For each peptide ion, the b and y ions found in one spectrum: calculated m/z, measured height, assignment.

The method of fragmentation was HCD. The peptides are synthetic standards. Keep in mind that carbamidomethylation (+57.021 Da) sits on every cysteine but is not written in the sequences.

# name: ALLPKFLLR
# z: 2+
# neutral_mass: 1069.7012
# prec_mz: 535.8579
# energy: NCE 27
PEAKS
175.119 = 46 y1
185.128 = 382 b2
288.203 = 9 y2
298.213 = 141 b3
338.729 = 26 y5++
387.255 = 769 y6++
395.265 = 4 b4
401.287 = 20 y3
443.797 = 412 y7++
500.339 = 47 y8++
548.355 = 130 y4
670.429 = 7 b6
676.450 = 57 y5
773.503 = 999 y6
783.513 = 8 b7
886.587 = 112 y7
896.597 = 13 b8
$$$$

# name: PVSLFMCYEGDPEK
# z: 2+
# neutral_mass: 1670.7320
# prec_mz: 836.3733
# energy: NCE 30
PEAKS
147.113 = 131 y1
197.128 = 679 b2
276.155 = 61 y2
284.160 = 729 b3
373.208 = 999 y3
397.245 = 239 b4
488.235 = 82 y4
544.313 = 168 b5
545.257 = 275 y5
638.255 = 12 y10++
674.299 = 142 y6
675.353 = 44 b6
835.384 = 34 b7
837.362 = 373 y7
997.393 = 402 y8
1127.490 = 28 b9
1128.434 = 578 y9
1275.502 = 588 y10
1299.538 = 84 b11
1388.586 = 164 y11
1475.618 = 638 y12
1574.687 = 59 y13
$$$$

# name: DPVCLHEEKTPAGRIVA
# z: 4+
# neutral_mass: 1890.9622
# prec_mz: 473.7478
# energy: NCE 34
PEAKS
189.123 = 42 y2
213.087 = 157 b2
312.155 = 38 b3
342.214 = 999 y7++
392.737 = 73 y8++
426.189 = 14 b7++
436.574 = 38 y12+++
474.268 = 396 y13+++
515.330 = 330 y5
521.306 = 29 y10++
527.612 = 68 y14+++
560.635 = 76 y15+++
585.828 = 32 y11++
586.367 = 400 y6
592.986 = 17 y16+++
654.357 = 93 y12++
683.420 = 636 y7
710.899 = 36 y13++
784.468 = 53 y8
790.914 = 50 y14++
$$$$

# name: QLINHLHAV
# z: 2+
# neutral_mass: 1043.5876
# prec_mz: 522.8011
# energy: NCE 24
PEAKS
118.086 = 284 y1
189.123 = 321 y2
242.150 = 417 b2
326.182 = 411 y3
345.688 = 137 y6++
355.234 = 146 b3
402.230 = 200 y7++
428.743 = 541 b7++
458.772 = 167 y8++
464.262 = 643 b8++
576.325 = 258 y5
690.368 = 527 y6
803.452 = 999 y7
$$$$

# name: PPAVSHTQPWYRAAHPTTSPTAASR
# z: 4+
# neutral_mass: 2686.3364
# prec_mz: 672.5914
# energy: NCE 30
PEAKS
175.119 = 74 y1
195.113 = 28 b2
262.151 = 21 y2
266.150 = 65 b3
301.666 = 194 y6++
333.188 = 21 y3
345.182 = 49 y7++
345.682 = 18 b7++
365.218 = 98 b4
404.225 = 32 y4
409.711 = 92 b8++
452.250 = 20 b5
494.757 = 659 y10++
505.273 = 85 y5
563.286 = 29 y11++
567.287 = 136 b15+++
589.309 = 41 b6
602.326 = 580 y6
623.983 = 110 y17+++
633.320 = 178 b17+++
634.323 = 51 y13++
667.003 = 79 b18+++
689.358 = 328 y7
690.357 = 238 b7
696.013 = 75 b19+++
700.352 = 52 y19+++
712.374 = 28 y14++
746.378 = 71 b13++
775.049 = 102 y21+++
781.897 = 159 b14++
790.405 = 549 y8
793.905 = 45 y15++
808.072 = 63 y22+++
809.405 = 49 b23+++
818.416 = 68 b8
831.751 = 96 y23+++
850.426 = 999 b15++
864.102 = 323 y24+++
891.453 = 193 y9
935.471 = 266 y17++
988.506 = 131 y10
1000.000 = 53 b18++
1162.070 = 25 y21++
$$$$

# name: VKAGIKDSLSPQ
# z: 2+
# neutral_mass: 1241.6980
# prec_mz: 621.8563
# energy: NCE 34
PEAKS
147.076 = 144 y1
228.171 = 96 b2
244.129 = 999 y2
299.208 = 36 b3
331.161 = 120 y3
356.229 = 7 b4
444.245 = 16 y4
469.313 = 31 b5
500.295 = 11 b10++
531.277 = 58 y5
548.822 = 22 b11++
572.322 = 40 y11++
597.408 = 24 b6
712.435 = 15 b7
774.399 = 33 y7
799.467 = 19 b8
887.483 = 8 y8
912.551 = 62 b9
944.505 = 30 y9
999.583 = 281 b10
1015.542 = 94 y10
$$$$

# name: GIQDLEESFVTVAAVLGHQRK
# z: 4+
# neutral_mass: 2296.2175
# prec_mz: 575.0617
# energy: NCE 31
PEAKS
147.113 = 37 y1
171.113 = 118 b2
299.171 = 51 b3
414.198 = 37 b4
454.775 = 106 y8++
490.293 = 314 y9++
504.960 = 29 y14+++
527.282 = 52 b5
539.828 = 325 y10++
568.331 = 52 y4
590.352 = 999 y11++
625.353 = 101 y5
639.886 = 651 y12++
656.325 = 43 b6
713.420 = 164 y13++
738.437 = 103 y6
756.936 = 175 y14++
785.368 = 46 b7
821.457 = 125 y15++
837.505 = 39 y7
872.400 = 69 b8
885.979 = 66 y16++
942.521 = 34 y17++
979.580 = 72 y9
1019.468 = 37 b9
$$$$

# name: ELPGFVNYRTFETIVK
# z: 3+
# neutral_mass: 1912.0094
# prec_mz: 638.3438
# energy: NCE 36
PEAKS
147.113 = 742 y1
243.134 = 220 b2
246.181 = 681 y2
359.265 = 56 y3
460.313 = 142 y4
635.843 = 59 y10++
685.377 = 152 y11++
758.912 = 286 y12++
787.422 = 999 y13++
834.425 = 49 b14++
835.949 = 411 y14++
1270.679 = 126 y10
$$$$

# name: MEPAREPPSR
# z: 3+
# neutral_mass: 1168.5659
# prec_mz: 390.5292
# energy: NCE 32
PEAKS
175.119 = 131 y1
261.090 = 68 b2
262.151 = 10 y2
359.204 = 52 y3
371.204 = 29 y6++
406.722 = 93 y7++
455.249 = 999 y8++
456.257 = 344 y4
519.770 = 118 y9++
585.299 = 37 y5
$$$$

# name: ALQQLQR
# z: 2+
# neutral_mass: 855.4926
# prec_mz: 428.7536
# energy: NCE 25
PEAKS
175.119 = 176 y1
185.128 = 352 b2
272.664 = 3 y4++
303.178 = 237 y2
313.187 = 98 b3
336.693 = 244 y5++
393.235 = 136 y6++
416.262 = 273 y3
441.246 = 40 b4
544.320 = 633 y4
554.330 = 25 b5
672.379 = 999 y5
682.388 = 6 b6
785.463 = 14 y6
$$$$

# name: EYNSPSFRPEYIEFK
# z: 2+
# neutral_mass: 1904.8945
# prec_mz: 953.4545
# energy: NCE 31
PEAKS
147.113 = 402 y1
293.113 = 187 b2
294.181 = 999 y2
407.156 = 125 b3
423.224 = 224 y3
494.188 = 101 b4
536.308 = 96 y4
539.751 = 13 b9++
604.273 = 15 b10++
685.804 = 58 b11++
699.371 = 95 y5
706.864 = 145 y11++
742.346 = 35 b12++
750.380 = 93 y12++
806.868 = 34 b13++
807.402 = 189 y13++
880.402 = 26 b14++
888.933 = 79 y14++
925.467 = 109 y7
981.442 = 114 b8
1078.495 = 41 b9
1081.568 = 41 y8
1207.538 = 175 b10
1228.636 = 26 y9
1315.668 = 34 y10
1370.601 = 132 b11
1412.721 = 299 y11
1483.685 = 186 b12
1499.753 = 87 y12
1612.728 = 447 b13
1759.796 = 87 b14
1776.859 = 14 y14
$$$$